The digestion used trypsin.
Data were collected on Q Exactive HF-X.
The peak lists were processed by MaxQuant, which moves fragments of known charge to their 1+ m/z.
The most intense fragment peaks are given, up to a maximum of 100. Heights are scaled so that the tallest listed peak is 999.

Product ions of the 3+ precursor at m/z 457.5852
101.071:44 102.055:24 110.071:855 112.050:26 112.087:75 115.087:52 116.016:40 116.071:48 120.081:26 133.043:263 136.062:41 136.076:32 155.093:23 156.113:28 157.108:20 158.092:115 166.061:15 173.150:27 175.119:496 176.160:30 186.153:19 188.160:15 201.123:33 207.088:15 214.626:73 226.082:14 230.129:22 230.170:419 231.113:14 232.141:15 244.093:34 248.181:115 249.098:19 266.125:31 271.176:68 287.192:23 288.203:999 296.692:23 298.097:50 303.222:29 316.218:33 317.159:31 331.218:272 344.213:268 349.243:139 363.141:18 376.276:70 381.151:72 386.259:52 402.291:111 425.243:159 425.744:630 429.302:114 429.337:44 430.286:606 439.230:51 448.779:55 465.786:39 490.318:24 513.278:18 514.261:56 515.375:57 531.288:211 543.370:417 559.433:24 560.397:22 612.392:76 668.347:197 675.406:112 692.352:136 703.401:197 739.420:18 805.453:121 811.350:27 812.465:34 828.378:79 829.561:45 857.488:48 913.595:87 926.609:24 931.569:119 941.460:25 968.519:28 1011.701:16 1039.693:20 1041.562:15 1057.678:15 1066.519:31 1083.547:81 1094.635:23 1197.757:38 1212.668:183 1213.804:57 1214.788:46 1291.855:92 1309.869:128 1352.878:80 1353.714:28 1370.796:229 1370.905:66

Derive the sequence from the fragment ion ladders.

With a charge of 3+, the precursor at m/z 457.5852 amounts to 1369.734 Da as a neutral molecule.

From a start of water plus a proton (19.018), the y ions read from the C-terminal end:
y1 175.119: +156.101 = R
y2 288.203: +113.084 = L/I
y4 531.288: +243.085 = a gap (could be D + Q, or E + N, or G + W, in either order)
y5 668.347: +137.059 = H
y6 828.378: +160.031 = C(+57.02)
y7 941.460: +113.082 = L/I
MH+ - last y ion: 429.28 = a gap (could be L/I + S, or T + V, after taking off the terminal +229.16, in either order)

b series, N-terminal residue first, counted from a proton (1.007):
b1 331.218: +330.211 = T with the terminal +229.16
b2 430.286: +99.068 = V
b3 543.370: +113.084 = L/I
b4 703.401: +160.031 = C(+57.02)
b6 968.519: +265.118 = a gap (could be H + Q, in either order)
b7 1083.547: +115.028 = D
Delta mass, final b ion to full peptide (MH+ minus water): 269.18 = a gap (could be L/I + R, in either order)

From b 968.519, y 531.288 and the neutral mass: 128.06 = Q

[TMT6plex]-TVIC[Carbamidomethyl]HQDIR is the matched peptide, and its calculated mass is 1369.734 Da. These steps cannot tell L from I.

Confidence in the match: 99%
Ion assignments:
288.203  y2
110.071  imm. H
430.286  b2
175.119  y1
230.170  cleaved tag
543.370  b3
331.218  b1
133.043  imm. C(cam)
531.288  y4
703.401  b4
668.347  y5
158.092  y1-17
675.406  a4
402.291  a2
1083.547  b7
828.378  y6
112.087  imm. R-17
381.151  HQD internal
271.176  y2-17
515.375  a3
514.261  y4-17
298.097  C[Carbamidomethyl]H internal
101.071  imm. Q
244.093  QD internal
266.125  HQ internal
1066.519  b7-17
303.222  a1
968.519  b6
811.350  y6-17
941.460  y7
157.108  y1-18
513.278  y4-18